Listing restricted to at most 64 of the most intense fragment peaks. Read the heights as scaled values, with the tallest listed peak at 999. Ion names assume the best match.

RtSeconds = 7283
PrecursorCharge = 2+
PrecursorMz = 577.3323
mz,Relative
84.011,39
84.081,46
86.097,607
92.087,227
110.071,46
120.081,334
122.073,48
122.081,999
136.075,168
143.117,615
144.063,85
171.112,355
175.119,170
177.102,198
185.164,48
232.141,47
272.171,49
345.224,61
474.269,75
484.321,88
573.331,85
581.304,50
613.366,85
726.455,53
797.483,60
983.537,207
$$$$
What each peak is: 175.12 (y1+), 272.17 (y2+), 484.32 (y4+), 613.37 (y5+), 726.46 (y6+), 797.48 (y7+), 983.54 (y9+), 171.11 (b2+), 143.12 (a2+), 86.10 (immonium L/I)
Peptide: AVGEALEVIPR
Posterior probability: 0.99
Modified residues: none
Monoisotopic mass: 1152.6503 Da
Intensity explained: 47%
Cleavages seen: 7 of 10
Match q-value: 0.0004
Neutral mass: 1152.650 Da
Residues the ladder does not order: A1-V2, G3-E4, V8-I9

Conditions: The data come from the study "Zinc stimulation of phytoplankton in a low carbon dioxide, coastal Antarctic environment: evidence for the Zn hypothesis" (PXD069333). Shipboard incubation experiments with natural coastal Antarctic phytoplankton communities tested whether zinc, iron and vitamin B12 limit growth. Seawater was amended with iron, zinc, B12, combinations, or the iron chelator desferrioxamine B, and the biomass was analysed by metaproteomics to detect zinc and iron stress proteins. Conditions of this sample: organism: marine phytoplankton community (marine metagenome); material: seawater particulate biomass on GFF filter; setting: coastal Antarctic surface ocean, shipboard incubation; treatment: zinc. Proteins were digested with trypsin. The spectra were recorded on Orbitrap Fusion.